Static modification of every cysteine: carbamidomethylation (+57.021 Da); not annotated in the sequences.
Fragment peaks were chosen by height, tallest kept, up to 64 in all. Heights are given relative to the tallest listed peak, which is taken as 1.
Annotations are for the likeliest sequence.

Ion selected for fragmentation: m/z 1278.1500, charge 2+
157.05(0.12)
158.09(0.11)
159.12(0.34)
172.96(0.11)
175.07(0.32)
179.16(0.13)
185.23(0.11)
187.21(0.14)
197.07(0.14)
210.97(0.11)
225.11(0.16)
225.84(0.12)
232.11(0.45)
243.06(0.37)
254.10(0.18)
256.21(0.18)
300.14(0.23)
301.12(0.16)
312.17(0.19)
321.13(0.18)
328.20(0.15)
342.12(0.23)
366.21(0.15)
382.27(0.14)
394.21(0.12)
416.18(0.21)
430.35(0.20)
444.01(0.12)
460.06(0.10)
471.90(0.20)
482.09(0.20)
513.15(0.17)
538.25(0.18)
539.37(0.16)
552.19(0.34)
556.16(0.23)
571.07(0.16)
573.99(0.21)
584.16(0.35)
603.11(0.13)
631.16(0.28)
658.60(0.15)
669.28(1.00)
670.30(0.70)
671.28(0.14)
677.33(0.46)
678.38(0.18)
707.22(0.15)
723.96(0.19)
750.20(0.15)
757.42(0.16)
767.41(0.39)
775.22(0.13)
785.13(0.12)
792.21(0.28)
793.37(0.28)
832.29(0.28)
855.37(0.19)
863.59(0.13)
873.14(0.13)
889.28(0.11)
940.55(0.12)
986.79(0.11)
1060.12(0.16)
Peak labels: 175.07 is y1 +R; 669.28 is y6; 243.06 is b2 +EL; 300.14 is b3 +G; 584.16 is b5 +FH; 671.28 is b6 +S; 157.05 is y1-H2O; 225.11 is b2-H2O; 855.37 is b8-NH3; 556.16 is a5; 767.41 is b7-H2O or y7-NH3
Peptide: ELGFHSNSISVIPDGAFDGNPLLR
Est. probability: 0.90
Error: +1.5 ppm | Cleavages seen: 6 of 23

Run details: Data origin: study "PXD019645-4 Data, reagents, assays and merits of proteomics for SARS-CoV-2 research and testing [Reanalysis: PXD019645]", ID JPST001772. The peptides result from digestion with trypsin. Acquisition instrument: Orbitrap Fusion Lumos. Fragment m/z values are accurate only to about 0.5.